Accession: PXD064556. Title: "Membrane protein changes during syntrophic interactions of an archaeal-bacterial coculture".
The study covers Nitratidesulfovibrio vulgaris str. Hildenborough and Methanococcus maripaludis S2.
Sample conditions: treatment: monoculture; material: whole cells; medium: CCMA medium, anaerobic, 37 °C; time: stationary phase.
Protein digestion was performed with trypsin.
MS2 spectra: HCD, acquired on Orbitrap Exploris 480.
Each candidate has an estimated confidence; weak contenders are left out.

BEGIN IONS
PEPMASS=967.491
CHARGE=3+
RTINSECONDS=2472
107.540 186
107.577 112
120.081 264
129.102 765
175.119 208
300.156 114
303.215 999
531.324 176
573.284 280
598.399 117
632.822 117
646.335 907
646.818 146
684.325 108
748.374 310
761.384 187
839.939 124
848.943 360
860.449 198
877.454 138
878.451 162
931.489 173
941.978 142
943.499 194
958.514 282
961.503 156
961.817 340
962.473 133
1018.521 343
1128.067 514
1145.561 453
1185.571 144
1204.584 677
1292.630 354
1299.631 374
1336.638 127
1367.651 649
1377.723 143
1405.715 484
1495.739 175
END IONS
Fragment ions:
- immonium F, 120.081
- y(1), 175.119
- y(2), 303.215
- y(4), 531.324
- b(10)^2, 573.284
- b(5), 646.335
- b(11)^2, 646.818
- y(12)^2, 684.325
- y(13)^2, 748.374
- y(6), 761.384
- b(14)-H2O^2, 839.939
- b(14)^2, 848.943
- y(7), 860.449
- b(15)^2, 877.454
- y(15)^2, 878.451
- y(8), 931.489
- b(16)^2, 941.978
- b(8), 943.499
- parent-NH3^3, 961.817
- y(9), 1018.521
- b(20)^2, 1128.067
- b(10), 1145.561
- b(21)^2, 1185.571
- y(11), 1204.584
- b(11), 1292.630
- b(23)^2, 1299.631
- y(12), 1367.651
- a(12), 1377.723
- b(12), 1405.715
- y(13), 1495.739
First choice: FLRNDPTVSDFIKYGESAVDDIDKR
Match probability: 0.99
Mods: none
Calculated mass: 2899.4352 Da
Explained intensity: 82%
Backbone bonds with an ion: 16 of 24
Source protein: Methyl-coenzyme M reductase I, protein D (mcrD, Q6LWZ8)
Protein positions: 110-134
Protein's organism: Methanococcus maripaludis